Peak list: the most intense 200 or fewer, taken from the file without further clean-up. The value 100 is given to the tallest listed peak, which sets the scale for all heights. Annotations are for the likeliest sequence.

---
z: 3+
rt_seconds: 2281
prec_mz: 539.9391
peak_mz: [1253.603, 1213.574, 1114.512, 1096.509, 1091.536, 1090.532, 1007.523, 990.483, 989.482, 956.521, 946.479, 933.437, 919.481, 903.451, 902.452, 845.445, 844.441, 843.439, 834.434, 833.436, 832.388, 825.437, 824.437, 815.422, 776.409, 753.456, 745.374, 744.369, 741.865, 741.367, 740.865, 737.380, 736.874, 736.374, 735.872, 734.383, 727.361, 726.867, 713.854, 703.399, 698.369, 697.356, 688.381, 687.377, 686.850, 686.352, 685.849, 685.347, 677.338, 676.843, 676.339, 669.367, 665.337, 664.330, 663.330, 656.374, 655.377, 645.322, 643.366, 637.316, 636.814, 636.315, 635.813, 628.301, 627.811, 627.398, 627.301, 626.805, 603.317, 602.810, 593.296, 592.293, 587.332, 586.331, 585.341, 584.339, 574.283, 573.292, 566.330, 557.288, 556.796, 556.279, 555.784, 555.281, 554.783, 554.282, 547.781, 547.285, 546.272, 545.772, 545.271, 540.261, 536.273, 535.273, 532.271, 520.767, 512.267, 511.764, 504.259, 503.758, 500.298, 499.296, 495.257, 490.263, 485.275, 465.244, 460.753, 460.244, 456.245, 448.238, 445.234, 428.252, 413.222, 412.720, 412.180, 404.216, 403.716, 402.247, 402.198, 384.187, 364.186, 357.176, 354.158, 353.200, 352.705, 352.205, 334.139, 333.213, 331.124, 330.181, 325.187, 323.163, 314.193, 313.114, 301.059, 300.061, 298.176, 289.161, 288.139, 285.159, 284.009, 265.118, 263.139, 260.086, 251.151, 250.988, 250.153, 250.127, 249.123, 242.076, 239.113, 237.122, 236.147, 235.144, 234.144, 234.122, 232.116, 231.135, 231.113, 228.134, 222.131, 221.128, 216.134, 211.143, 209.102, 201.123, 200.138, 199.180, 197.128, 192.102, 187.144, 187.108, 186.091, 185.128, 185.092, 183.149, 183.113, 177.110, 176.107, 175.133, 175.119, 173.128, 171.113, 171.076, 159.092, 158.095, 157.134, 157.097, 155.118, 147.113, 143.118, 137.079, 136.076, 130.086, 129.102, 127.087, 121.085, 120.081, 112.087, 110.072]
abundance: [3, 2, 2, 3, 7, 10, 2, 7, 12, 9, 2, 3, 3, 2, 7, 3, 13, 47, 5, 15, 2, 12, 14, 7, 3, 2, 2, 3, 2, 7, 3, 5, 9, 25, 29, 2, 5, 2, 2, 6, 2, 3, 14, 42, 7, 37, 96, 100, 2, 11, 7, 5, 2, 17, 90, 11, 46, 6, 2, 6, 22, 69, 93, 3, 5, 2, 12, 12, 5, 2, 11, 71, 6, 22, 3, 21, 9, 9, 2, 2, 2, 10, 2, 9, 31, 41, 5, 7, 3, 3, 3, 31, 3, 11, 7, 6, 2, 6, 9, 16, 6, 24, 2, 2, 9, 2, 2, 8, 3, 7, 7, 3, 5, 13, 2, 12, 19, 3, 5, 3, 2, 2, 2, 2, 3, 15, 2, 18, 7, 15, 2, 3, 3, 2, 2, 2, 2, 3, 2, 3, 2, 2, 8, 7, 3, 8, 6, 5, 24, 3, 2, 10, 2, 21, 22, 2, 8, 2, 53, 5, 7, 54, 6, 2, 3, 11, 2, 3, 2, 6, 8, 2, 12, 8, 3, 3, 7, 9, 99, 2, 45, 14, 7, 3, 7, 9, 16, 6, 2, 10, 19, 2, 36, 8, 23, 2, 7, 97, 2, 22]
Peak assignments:
* 175.119 = y1
* 703.399 = y5
* 352.205 = y5++
* 919.481 = y7
* 460.244 = y7++
* 503.758 = y8++
* 554.282 = y9++
* 635.813 = y10++
* 685.347 = y11++
* 735.872 = y12++
* 249.123 = b2
* 158.095 = y1-NH3
* 314.193 = y2-NH3
* 445.234 = y3-NH3
* 573.292 = y4-NH3
* 815.422 = y6-NH3
* 902.452 = y7-NH3
* 989.482 = y8-NH3
* 1090.532 = y9-NH3
* 545.271 = y9-H2O++
* 545.772 = y9-NH3++
* 1253.603 = y10-NH3
* 626.805 = y10-H2O++
* 627.301 = y10-NH3++
* 676.339 = y11-H2O++
* 726.867 = y12-H2O++
* 727.361 = y12-NH3++
* 231.113 = b2-H2O
* 330.181 = b3-H2O
* 221.128 = a2
* 173.128 = internal TV-CO
* 183.113 = internal TV-H2O
* 201.123 = internal TV
* 235.144 = internal VY-CO
* 237.122 = internal YT-CO
* 263.139 = internal VY
* 265.118 = internal YT
* 364.186 = internal TVY
* 112.087 = immonium R-NH3
* 120.081 = immonium F
* 136.076 = immonium Y
* 121.085 = immonium F iso1
* 137.079 = immonium Y iso1
* 222.131 = a2 iso1
* 232.116 = b2-H2O iso1
* 236.147 = internal VY-CO iso1
* 250.127 = b2 iso1
* 352.705 = y5++ iso1
* 504.259 = y8++ iso1
* 546.272 = y9-NH3++ iso1
* 554.783 = y9++ iso1
* 555.281 = y9++ iso2
* 555.784 = y9++ iso3
* 636.315 = y10++ iso1
* 636.814 = y10++ iso2
* 637.316 = y10++ iso3
* 676.843 = y11-H2O++ iso1
* 685.849 = y11++ iso1
* 686.352 = y11++ iso2
* 686.850 = y11++ iso3
* 736.374 = y12++ iso1
* 736.874 = y12++ iso2
* 737.380 = y12++ iso3
* 903.451 = y7-NH3 iso1
* 990.483 = y8-NH3 iso1
* 1091.536 = y9-NH3 iso1
Likeliest peptide: FTVYTSSELQMRR
Reliability: near certain, 99%
PTMs: none | Monoisotopic mass: 1616.7981 Da | Precursor mass error: -1.6 ppm | From protein: Sperm acrosome membrane-associated protein 1 (SPACA1, Q9HBV2) | Position in protein: 197-209 | Precursor neutral mass: 1616.795 Da

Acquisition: Species sampled: Homo sapiens. Digestion protease: trypsin. Fragmented using HCD.